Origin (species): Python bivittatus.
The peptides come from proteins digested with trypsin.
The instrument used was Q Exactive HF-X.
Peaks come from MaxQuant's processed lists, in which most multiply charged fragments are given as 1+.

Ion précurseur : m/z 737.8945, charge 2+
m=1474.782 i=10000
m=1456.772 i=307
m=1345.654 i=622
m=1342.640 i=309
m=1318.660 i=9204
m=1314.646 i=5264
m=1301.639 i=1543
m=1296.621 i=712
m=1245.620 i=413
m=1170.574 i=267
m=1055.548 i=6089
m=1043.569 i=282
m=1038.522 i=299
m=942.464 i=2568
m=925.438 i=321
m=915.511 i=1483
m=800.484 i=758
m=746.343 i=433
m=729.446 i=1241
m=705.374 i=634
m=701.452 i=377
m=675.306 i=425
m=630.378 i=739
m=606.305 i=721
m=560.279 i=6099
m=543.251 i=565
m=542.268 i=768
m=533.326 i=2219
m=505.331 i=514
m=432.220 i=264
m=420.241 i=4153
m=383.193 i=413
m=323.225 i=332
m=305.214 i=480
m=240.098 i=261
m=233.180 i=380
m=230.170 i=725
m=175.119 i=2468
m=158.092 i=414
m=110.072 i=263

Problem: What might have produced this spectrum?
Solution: (tmtpro)-DLPVADQQER
Conf.: near certain
Other possibilities: none

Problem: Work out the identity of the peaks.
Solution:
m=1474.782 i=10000 p
m=1456.772 i=307 none
m=1345.654 i=622 none
m=1342.640 i=309 none
m=1318.660 i=9204 none
m=1314.646 i=5264 none
m=1301.639 i=1543 none
m=1296.621 i=712 none
m=1245.620 i=413 none
m=1170.574 i=267 none
m=1055.548 i=6089 y9
m=1043.569 i=282 b7
m=1038.522 i=299 y9-NH3
m=942.464 i=2568 y8
m=925.438 i=321 y8-NH3
m=915.511 i=1483 b6
m=800.484 i=758 b5
m=746.343 i=433 y6
m=729.446 i=1241 b4
m=705.374 i=634 none
m=701.452 i=377 a4
m=675.306 i=425 y5
m=630.378 i=739 b3
m=606.305 i=721 none
m=560.279 i=6099 y4
m=543.251 i=565 y4-NH3
m=542.268 i=768 y4-H2O
m=533.326 i=2219 b2
m=505.331 i=514 a2
m=432.220 i=264 y3
m=420.241 i=4153 b1
m=383.193 i=413 internal-PVAD
m=323.225 i=332 none
m=305.214 i=480 whole tag
m=240.098 i=261 none
m=233.180 i=380 none
m=230.170 i=725 none
m=175.119 i=2468 y1
m=158.092 i=414 y1-NH3
m=110.072 i=263 none

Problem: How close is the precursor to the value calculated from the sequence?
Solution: The error is -0.2 ppm relative to the theoretical m/z of 737.8947.

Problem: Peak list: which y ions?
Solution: y1, y3, y4, y5, y6, y8 and y9.